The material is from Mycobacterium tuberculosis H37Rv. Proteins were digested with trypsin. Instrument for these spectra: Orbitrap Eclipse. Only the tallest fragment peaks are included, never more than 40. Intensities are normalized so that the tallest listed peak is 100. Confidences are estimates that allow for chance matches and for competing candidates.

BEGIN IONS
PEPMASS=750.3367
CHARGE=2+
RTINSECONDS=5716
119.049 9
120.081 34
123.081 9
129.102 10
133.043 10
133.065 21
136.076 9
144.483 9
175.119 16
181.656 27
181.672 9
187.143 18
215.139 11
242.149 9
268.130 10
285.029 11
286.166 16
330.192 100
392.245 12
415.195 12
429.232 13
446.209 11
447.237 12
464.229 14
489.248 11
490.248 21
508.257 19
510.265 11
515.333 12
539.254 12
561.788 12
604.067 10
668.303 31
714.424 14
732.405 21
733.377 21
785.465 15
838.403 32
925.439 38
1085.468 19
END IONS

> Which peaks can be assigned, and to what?
175.119 -> y1 +R, 539.254 -> y4 +NYS, 668.303 -> y5 +E, 838.403 -> y7 +GI, 925.439 -> y8 +S, 1085.468 -> y9 +C[+57.0215], 268.130 -> b3 +[-17.0265]-QVG, 415.195 -> b4 +F, 120.081 -> imm(F), 133.043 -> imm(C(cam)), 136.076 -> imm(Y)

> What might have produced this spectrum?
{"[-17.0265]-QVGFC[+57.0215]SGIENYSR": "almost certain, 99%"}